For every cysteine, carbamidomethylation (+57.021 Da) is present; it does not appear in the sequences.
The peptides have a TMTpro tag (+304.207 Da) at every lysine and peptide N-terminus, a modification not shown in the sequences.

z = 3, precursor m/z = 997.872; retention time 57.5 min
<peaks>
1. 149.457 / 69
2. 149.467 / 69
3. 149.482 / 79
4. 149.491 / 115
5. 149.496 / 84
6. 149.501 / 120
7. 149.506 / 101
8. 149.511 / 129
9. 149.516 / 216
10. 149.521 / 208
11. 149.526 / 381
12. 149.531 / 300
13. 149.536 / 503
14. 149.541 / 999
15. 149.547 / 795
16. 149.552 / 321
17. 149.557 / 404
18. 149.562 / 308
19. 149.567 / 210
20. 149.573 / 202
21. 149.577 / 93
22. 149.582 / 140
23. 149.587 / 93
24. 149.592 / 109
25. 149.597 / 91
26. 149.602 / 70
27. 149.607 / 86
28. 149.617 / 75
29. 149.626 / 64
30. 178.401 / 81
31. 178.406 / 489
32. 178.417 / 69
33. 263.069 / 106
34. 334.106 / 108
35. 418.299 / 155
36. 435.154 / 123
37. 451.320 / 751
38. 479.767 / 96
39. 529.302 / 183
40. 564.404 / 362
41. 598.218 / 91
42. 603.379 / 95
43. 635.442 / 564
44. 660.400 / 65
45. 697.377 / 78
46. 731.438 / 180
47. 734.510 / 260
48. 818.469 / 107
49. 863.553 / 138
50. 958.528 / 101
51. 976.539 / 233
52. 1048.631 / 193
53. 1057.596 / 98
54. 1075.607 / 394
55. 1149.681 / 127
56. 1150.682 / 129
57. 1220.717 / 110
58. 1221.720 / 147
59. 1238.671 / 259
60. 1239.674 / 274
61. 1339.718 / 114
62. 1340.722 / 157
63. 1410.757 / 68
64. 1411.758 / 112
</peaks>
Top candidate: IGQGASGTVYTAM[+15.9949]DVATGQEVAIK
Estimated probability: 99%
PTMs: oxidation on M13
Calculated monoisotopic mass: 2990.5880 Da
From protein: Serine/threonine-protein kinase PAK 1 (PAK1, Q13153)
Position in protein: 276-299
Fragment matches: {"int. AM[+15.9949]D": 334.106, "b1+": 418.299, "int. TAM[+15.9949]D": 435.154, "y1+": 451.320, "y2+": 564.404, "b3+": 603.379, "y3+": 635.442, "b4+": 660.400, "b5+": 731.438, "y4+": 734.510, "b6+": 818.469, "y5+": 863.553, "b8-H2O+": 958.528, "b8+": 976.539, "y7+": 1048.631, "b9-H2O+": 1057.596, "b9+": 1075.607, "y8+": 1149.681, "y8+ 13C": 1150.682, "y9+": 1220.717, "y9+ 13C": 1221.720, "b10+": 1238.671, "b10+ 13C": 1239.674, "b11+": 1339.718, "b11+ 13C": 1340.722, "b12+": 1410.757, "b12+ 13C": 1411.758}

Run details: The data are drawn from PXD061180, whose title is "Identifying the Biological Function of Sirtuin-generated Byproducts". Organism: Homo sapiens. The sample: strain: HCT116; material: cell lysate; extract: soluble fraction after 48-58 °C heat gradient; multiplexed treatments: water control, O-acetyl-ADP-ribose, ADP-ribose, nicotinamide, NAD, AMP (1 mM each). Enzymatic digestion was performed using trypsin. Data were collected with HCD fragmentation on Orbitrap Fusion Lumos.